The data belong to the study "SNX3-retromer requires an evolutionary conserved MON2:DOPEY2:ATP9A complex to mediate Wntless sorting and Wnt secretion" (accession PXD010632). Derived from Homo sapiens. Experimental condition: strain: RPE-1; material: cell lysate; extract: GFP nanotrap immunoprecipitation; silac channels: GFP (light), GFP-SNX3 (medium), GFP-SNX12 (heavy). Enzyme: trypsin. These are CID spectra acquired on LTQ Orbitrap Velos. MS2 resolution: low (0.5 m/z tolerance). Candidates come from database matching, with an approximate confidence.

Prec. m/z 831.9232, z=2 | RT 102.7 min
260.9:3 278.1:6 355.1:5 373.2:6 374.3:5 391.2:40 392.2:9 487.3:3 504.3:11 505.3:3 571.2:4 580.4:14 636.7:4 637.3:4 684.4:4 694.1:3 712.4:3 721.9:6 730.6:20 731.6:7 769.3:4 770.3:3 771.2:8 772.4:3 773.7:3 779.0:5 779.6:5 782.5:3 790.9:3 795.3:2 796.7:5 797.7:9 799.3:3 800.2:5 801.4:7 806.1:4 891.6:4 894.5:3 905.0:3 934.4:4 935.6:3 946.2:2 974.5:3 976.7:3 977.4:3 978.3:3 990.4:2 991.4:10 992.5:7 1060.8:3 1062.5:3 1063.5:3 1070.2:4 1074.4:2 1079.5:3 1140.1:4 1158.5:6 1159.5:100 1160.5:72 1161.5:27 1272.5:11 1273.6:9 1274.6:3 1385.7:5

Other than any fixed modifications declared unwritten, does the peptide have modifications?
Yes, the peptide is modified: a heavy SILAC label on R14.

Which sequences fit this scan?
NYLLPAGYSLEEQR[Label:13C(6)15N(4)]
ID confidence: near certain, 99%

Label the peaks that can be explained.
b(2)-NH3 (260.9), b(2) (278.1), b(3)-H2O (373.2), b(3) (391.2), b(3) isotope (392.2), b(4) (504.3), b(4) isotope (505.3), y(4) (571.2), y(10)++ (580.4), b(7)-NH3 (712.4), y(6) (771.2), y(6) isotope (772.4), y(7) (934.4), y(8) (991.4), y(8) isotope (992.5), y(9) (1062.5), y(9) isotope (1063.5), b(10)-H2O (1074.4), y(10) (1159.5), y(10) isotope (1160.5), y(11) (1272.5), y(11) isotope (1273.6), y(12) (1385.7)

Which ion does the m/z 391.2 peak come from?
What appears at m/z 391.2 is b(3), namely the first 3 residues (NYL), charge 1+.

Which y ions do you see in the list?
y4, y6, y7, y8, y9, y10, y11 and y12.